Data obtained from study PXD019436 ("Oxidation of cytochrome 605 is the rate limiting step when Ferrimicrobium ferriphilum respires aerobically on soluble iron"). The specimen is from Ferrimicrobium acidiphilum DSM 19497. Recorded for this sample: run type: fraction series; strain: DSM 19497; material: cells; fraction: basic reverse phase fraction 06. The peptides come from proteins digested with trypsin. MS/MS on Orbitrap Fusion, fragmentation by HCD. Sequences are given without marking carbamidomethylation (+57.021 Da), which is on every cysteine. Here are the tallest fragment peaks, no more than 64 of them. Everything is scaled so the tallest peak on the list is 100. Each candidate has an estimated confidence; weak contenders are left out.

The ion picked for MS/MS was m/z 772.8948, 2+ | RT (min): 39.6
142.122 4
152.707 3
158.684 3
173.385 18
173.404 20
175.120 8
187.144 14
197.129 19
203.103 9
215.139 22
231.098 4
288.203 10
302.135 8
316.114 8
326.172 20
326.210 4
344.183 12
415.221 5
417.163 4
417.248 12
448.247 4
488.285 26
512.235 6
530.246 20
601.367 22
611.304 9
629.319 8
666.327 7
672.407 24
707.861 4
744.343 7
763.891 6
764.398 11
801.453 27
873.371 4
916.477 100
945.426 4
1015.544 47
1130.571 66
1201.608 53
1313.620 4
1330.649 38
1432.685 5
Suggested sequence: LTQ(deam)ADVDEALAEIR
Conf.: near certain, 99%
Alternatives: nothing close
Monoisotopic mass: 1543.7730 Da
Explained intensity: 89%
Protein match: Signal recognition particle protein (ffh, A0A0D8FVN2)
Species: Ferrimicrobium acidiphilum
Measured neutral mass: 1543.775 Da
Order not fixed by the main ion series: L1-T2
Matched peaks: 175.120 y1; 288.203 y2; 417.248 y3; 488.285 y4; 601.367 y5; 672.407 y6; 801.453 y7; 916.477 y8; 1015.544 y9; 1130.571 y10; 1201.608 y11; 1330.649 y12; 215.139 b2; 344.183 b3; 415.221 b4; 530.246 b5; 629.319 b6; 744.343 b7; 1313.620 y12-NH3; 197.129 b2-H2O; 326.172 b3-H2O; 512.235 b5-H2O; 611.304 b6-H2O; 187.144 a2; 763.891 precursor-H2O^2; 203.103 int. TQ(deam)-CO; 231.098 int. TQ(deam); 302.135 int. TQ(deam)A; 316.114 int. Q(deam)AD; 417.163 int. TQ(deam)AD; 764.398 precursor-H2O^2+i